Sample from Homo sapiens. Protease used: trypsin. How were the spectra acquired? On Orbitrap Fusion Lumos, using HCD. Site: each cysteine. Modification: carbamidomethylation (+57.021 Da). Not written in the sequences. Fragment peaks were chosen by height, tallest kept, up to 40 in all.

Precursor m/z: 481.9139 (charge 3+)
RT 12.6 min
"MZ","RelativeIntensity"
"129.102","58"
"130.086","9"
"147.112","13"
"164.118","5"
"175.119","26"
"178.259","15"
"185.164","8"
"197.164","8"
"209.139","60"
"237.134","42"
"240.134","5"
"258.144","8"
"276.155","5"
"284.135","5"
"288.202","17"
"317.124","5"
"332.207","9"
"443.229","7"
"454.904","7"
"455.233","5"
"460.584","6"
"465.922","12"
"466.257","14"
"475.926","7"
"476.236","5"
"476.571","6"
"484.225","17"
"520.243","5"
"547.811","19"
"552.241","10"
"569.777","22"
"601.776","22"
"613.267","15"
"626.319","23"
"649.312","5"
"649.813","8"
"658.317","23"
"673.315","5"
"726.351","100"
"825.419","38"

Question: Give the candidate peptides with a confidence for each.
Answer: KLVEM[Oxidation]EREHEK (very strong)

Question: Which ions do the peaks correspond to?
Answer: 129.102 -> y1-H2O; 626.319 -> y10-CH4SO^2+; 658.317 -> y10^2+; 601.776 -> y9^2+; 569.777 -> y9-CH4SO^2+; 147.112 -> y1; 552.241 -> y8^2+; 130.086 -> y1-NH3; 258.144 -> y2-H2O; 443.229 -> b7-NH3^2+; 476.571 -> precursor-NH3^3+ isotope; 649.312 -> b10^2+; 276.155 -> y2; 520.243 -> y8-CH4SO^2+; 476.236 -> precursor-NH3^3+

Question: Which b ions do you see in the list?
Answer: b10.

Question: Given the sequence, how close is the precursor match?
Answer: The calculated value is m/z 481.9135, and the resulting error is +0.8 ppm.

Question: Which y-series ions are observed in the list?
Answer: y1, y2, y8, y9 and y10.

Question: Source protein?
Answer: Uveal autoantigen with coiled-coil domains and ankyrin repeats (UACA, Q9BZF9), residues 649 to 659.